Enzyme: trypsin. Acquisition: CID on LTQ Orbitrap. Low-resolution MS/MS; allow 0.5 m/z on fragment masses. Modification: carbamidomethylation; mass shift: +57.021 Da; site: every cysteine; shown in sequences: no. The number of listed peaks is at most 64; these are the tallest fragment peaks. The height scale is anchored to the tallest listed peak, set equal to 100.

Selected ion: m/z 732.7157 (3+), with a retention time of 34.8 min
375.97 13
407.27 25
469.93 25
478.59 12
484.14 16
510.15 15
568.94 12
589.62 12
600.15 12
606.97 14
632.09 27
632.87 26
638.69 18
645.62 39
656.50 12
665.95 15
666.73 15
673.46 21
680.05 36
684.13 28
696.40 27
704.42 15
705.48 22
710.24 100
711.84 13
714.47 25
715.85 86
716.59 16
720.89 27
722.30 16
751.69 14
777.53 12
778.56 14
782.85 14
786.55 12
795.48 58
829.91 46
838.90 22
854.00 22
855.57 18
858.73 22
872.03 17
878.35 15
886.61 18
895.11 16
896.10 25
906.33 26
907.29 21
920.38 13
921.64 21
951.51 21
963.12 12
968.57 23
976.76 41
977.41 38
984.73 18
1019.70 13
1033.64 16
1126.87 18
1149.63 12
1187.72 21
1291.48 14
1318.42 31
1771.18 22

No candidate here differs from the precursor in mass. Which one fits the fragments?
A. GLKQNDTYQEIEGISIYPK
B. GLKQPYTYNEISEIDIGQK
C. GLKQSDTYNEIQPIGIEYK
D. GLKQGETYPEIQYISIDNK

A. Compare the matched b and y ions: 17 for A, 3 for B, 2 for C and 5 for D.

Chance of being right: 99%
Fragment annotation: y3 = 407.27, y7 = 777.53, y8 = 906.33, y9 = 1019.70, y9(2+) = 510.15, b6 = 656.50, b8 = 920.38, b10(2+) = 589.62, b11(2+) = 645.62, b12(2+) = 710.24, b14(2+) = 795.48, b15(2+) = 838.90, b17(2+) = 976.76, b14-18(2+) = 786.55, b15-18(2+) = 829.91, b16-18(2+) = 886.61